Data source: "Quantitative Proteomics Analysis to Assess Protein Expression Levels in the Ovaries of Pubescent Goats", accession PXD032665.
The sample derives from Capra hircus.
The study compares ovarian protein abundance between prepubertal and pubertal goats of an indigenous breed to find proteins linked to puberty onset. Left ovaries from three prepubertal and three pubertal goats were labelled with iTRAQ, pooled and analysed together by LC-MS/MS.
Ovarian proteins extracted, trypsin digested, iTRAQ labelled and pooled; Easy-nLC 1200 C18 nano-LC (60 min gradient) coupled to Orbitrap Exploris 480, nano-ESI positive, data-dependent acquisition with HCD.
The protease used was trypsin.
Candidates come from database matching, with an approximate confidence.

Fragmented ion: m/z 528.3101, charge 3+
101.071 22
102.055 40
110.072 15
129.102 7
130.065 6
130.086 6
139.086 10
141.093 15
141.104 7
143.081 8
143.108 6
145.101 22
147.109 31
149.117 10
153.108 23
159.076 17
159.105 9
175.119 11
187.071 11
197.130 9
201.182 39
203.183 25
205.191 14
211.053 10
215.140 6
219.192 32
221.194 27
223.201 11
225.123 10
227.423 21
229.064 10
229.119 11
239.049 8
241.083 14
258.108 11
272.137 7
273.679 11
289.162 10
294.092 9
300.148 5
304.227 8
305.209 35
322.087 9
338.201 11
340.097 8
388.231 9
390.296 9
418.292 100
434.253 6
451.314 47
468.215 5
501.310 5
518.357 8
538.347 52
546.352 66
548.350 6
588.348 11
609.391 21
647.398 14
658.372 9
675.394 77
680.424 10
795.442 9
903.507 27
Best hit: (itraq8)-LQELDAASK(itraq8) - 0.99
Modifications: an iTRAQ 8-plex tag on the N-terminus and an iTRAQ 8-plex tag on K9
Formula: C55[13C]14H119N17[15N]2O22
Bonds covered: 8 of 8
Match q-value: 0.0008
Protein match: Clathrin light chain (CLTB, A0A8C2NP16)
Location: 196-204
Stretches of unproven order: none
Ion assignments: imm(Q) 101.071; imm(E) 102.055; int. DAA 258.108; cleaved tag 305.209; a1 390.296; b1 418.292; y1 451.314; a2 518.357; y2 538.347; b2 546.352; y3 609.391; a3 647.398; b3-NH3 658.372; b3 675.394; y4 680.424; y5 795.442; b5 903.507